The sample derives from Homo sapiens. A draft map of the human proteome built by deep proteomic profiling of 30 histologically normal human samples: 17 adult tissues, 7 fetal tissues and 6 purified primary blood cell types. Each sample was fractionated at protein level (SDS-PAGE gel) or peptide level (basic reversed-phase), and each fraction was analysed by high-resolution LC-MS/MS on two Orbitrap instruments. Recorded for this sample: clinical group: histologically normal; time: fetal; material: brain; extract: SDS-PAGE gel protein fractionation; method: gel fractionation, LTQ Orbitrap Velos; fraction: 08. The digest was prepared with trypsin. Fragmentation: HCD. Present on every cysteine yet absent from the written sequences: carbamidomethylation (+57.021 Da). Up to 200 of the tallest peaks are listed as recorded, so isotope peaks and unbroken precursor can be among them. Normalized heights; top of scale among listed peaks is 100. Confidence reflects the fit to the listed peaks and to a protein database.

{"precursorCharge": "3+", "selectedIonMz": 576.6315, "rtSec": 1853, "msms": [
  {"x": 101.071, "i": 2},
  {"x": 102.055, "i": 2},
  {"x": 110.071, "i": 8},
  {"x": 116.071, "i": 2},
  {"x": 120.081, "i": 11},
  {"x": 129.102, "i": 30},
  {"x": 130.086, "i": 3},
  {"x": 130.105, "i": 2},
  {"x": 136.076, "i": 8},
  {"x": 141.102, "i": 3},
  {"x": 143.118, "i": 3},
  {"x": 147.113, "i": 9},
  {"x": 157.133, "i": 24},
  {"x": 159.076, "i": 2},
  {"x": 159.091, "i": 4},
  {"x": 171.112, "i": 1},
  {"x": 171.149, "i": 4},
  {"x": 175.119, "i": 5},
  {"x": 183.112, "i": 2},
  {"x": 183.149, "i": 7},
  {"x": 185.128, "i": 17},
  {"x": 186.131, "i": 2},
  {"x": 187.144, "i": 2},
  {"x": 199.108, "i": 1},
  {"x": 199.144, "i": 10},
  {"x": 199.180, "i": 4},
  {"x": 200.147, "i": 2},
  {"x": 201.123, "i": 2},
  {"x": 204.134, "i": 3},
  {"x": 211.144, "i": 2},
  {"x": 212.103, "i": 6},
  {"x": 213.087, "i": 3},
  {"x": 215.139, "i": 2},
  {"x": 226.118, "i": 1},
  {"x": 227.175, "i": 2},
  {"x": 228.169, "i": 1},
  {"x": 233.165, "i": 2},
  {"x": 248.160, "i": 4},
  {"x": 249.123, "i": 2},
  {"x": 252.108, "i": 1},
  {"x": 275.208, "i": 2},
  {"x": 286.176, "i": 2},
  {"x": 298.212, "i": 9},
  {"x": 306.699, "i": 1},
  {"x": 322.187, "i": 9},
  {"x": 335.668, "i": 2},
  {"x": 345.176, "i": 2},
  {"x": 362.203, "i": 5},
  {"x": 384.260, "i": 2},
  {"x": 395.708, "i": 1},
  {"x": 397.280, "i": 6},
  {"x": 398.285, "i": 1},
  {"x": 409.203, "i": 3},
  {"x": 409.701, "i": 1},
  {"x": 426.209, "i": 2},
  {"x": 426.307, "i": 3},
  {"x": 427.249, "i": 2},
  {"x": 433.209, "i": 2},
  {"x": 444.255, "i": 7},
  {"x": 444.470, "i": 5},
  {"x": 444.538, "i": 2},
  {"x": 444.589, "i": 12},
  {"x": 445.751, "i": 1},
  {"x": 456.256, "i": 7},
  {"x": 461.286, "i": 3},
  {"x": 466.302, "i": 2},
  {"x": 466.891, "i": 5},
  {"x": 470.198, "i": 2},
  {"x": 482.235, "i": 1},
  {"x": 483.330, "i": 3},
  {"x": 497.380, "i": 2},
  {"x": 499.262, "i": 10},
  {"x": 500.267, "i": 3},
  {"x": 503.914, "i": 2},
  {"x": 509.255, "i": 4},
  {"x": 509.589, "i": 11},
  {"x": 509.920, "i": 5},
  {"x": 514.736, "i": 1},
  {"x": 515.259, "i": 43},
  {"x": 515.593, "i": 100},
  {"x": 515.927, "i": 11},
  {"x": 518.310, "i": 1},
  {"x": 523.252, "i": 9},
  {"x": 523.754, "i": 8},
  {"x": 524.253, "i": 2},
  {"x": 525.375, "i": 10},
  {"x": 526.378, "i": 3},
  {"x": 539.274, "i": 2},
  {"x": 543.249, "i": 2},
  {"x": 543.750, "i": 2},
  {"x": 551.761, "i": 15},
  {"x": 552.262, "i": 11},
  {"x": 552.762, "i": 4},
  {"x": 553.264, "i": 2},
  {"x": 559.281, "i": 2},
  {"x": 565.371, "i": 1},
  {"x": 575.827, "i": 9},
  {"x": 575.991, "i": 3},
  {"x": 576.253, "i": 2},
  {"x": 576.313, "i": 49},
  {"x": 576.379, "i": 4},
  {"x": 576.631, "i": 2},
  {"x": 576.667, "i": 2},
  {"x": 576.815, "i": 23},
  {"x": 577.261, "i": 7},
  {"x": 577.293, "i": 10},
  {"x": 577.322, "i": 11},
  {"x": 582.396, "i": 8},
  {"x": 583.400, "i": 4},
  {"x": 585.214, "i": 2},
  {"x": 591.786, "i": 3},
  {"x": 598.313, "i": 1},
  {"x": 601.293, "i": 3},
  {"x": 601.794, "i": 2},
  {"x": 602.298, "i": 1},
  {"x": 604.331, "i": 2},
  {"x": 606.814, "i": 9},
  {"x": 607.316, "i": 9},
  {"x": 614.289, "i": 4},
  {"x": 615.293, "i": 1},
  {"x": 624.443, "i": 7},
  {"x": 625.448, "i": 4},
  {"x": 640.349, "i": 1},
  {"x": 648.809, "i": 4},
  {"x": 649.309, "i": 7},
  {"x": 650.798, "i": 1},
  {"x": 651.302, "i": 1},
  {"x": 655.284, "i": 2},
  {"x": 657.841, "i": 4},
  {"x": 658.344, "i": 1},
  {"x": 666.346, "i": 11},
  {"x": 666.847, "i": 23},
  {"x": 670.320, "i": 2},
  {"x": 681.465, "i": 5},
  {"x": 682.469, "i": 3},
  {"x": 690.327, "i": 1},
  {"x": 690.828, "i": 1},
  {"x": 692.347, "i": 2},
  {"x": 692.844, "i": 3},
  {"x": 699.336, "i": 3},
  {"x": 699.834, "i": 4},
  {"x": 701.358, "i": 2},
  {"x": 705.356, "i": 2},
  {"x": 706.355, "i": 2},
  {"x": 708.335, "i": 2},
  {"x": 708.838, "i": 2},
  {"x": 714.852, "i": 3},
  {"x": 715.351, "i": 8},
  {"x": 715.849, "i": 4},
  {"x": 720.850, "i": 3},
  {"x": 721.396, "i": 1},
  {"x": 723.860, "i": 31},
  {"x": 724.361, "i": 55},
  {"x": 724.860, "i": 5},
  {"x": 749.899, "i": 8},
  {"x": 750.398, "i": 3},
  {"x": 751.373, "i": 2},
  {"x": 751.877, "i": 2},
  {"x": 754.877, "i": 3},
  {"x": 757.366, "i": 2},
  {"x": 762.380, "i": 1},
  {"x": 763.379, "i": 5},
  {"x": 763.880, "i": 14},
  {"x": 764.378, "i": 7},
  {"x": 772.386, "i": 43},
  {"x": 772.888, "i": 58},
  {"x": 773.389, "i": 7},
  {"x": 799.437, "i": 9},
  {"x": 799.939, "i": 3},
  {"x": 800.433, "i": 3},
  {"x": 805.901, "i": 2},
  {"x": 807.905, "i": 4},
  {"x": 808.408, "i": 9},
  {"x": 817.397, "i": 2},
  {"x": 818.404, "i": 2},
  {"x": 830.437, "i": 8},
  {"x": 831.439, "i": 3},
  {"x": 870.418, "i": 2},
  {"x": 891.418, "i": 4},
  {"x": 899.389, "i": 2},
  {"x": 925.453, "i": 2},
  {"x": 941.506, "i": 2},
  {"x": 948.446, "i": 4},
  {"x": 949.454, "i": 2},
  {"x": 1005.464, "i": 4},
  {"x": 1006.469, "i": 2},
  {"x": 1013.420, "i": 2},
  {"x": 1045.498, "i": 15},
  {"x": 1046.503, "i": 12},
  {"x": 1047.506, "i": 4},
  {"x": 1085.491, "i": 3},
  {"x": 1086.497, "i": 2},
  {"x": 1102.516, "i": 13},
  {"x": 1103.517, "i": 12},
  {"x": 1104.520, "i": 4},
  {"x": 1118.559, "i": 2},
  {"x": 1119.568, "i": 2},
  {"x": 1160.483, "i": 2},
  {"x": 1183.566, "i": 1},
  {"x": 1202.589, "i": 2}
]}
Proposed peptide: IAPN[Deamidated]GRPFFIDHNTK
Assignment confidence: very high
Other candidates: n/a
Mods: deamidation on N4
Calculated mass: 1726.8791 Da
Intensity explained: 30%
From protein: E3 ubiquitin-protein ligase NEDD4-like (NEDD4L, Q96PU5)
Location: 507-521
Organism: Homo sapiens
Observed mass: 1726.873 Da
Stretches of unproven order: G5-R6, P7-I10
What each peak is:
y1: 147.113
y2: 248.160
y3: 362.203
y4: 499.262
y5: 614.289
y9: 1118.559
y11 2+: 666.346
y12 2+: 723.860
y13 2+: 772.386
y13 3+: 515.259
y14 2+: 807.905
b2: 185.128
y1-H2O: 129.102
y1-NH3: 130.086
y2-NH3 2+: 116.071
y3-NH3: 345.176
y4-NH3: 482.235
y12-H2O 2+: 714.852
y12-NH3 2+: 715.351
y13-H2O 2+: 763.379
a2: 157.133
p 3+: 576.631
int PN[Deamidated]GR: 426.209
int FFID: 523.252
int PFFIDH: 757.366
imm. H: 110.071
imm. F: 120.081
y1-H2O isotope: 130.105
b2 isotope: 186.131
y4 isotope: 500.267
int FFID isotope: 524.253
y5 isotope: 615.293
y12-NH3 2+ isotope: 715.849
y13 2+ isotope: 772.888
y13 2+ 2nd isotope: 773.389
y9 isotope: 1119.568